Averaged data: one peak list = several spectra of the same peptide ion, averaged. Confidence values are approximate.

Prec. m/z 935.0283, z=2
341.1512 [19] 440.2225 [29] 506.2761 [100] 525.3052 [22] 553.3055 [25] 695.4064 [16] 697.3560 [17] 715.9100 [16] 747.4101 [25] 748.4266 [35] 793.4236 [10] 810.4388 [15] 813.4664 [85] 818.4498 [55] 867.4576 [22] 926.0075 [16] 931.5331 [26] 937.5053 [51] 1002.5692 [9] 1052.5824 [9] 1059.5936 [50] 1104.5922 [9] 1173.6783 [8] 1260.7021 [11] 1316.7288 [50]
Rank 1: GWPVLGSLGALAGALPPHR
Reliability: 50%
Alternatives: GWPVIGSLGALAGALPPHR (prob. 50%)
Peak labels, assuming the first: 440.2225 b4 | 506.2761 y4 | 525.3052 a5 | 553.3055 b5 | 697.3560 b7 | 747.4101 y7 | 810.4388 b8 | 813.4664 y17++ | 818.4498 y8 | 867.4576 b9 | 926.0075 precursor-H2O++ | 931.5331 y9 | 1002.5692 y10 | 1059.5936 y11 | 1316.7288 y14

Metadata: Biological source: Zea mays. Peptides were fragmented with CID.